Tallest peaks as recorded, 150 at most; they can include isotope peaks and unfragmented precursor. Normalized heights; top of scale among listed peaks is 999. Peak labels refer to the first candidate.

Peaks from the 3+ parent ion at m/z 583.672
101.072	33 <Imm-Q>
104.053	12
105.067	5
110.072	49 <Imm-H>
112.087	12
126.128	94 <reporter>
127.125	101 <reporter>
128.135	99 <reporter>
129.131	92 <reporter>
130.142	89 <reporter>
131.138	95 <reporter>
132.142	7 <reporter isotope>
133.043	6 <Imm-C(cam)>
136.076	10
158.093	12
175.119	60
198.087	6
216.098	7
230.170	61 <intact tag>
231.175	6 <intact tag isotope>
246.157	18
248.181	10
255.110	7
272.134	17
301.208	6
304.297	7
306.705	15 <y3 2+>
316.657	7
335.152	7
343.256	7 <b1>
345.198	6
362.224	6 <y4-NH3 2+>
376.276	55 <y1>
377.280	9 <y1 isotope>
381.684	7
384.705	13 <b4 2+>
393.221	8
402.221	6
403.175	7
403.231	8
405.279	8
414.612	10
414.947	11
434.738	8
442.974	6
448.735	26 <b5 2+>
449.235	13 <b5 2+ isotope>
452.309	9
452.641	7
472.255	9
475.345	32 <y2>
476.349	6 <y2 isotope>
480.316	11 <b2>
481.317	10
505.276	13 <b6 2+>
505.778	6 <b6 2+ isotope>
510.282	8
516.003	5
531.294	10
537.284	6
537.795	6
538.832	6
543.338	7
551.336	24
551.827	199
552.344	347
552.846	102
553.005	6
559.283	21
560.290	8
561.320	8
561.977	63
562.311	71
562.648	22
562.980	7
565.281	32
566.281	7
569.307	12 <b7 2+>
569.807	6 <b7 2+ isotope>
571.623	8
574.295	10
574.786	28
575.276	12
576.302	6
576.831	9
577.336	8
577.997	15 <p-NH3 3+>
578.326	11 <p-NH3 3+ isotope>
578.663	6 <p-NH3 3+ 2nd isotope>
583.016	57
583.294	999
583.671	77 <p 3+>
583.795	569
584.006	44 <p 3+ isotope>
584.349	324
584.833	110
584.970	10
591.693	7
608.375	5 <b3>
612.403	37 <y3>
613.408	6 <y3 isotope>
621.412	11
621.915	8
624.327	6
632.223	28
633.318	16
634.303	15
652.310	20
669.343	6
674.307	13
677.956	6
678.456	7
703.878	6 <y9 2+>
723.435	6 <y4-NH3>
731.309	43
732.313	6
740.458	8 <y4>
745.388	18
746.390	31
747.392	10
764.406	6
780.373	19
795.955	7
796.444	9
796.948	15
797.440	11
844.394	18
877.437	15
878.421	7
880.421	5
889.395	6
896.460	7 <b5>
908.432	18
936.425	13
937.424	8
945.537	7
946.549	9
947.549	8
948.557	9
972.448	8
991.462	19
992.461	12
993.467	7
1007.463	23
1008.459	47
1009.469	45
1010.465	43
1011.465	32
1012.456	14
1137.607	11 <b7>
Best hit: [TMT6plex]-IHQC[Carbamidomethyl]QLQHVK[TMT6plex]
Reliability: 0.99
Chemical formula: C71[13C]8H131N21[15N]2O19S
Matched intensity: 23%
Backbone bonds with an ion: 9 of 9
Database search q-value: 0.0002
From protein: A-kinase anchoring protein 9 (Akap9, A0A0G2K548)
Taxon: Rattus norvegicus
Precursor neutral mass: 1747.994 Da
Further peaks fit a co-eluting peptide: [TMT6plex]-DGYSQQIVC[Carbamidomethyl]HC[Carbamidomethyl]R (3+, m/z 584.61): 175.119: y1 | 335.152: y2 | 402.221: b2 | 565.281: b3 | 652.310: b4 | 731.309: y5 | 780.373: b5 | 844.394: y6 | 908.432: b6 | 972.448: y7

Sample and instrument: Origin (species): Rattus norvegicus. Experimental condition: material: adenohypophysis; multiplexed conditions: negative control and GnRH (gonadorelin) treated. The sample was digested using trypsin. Acquired on Q Exactive HF with HCD.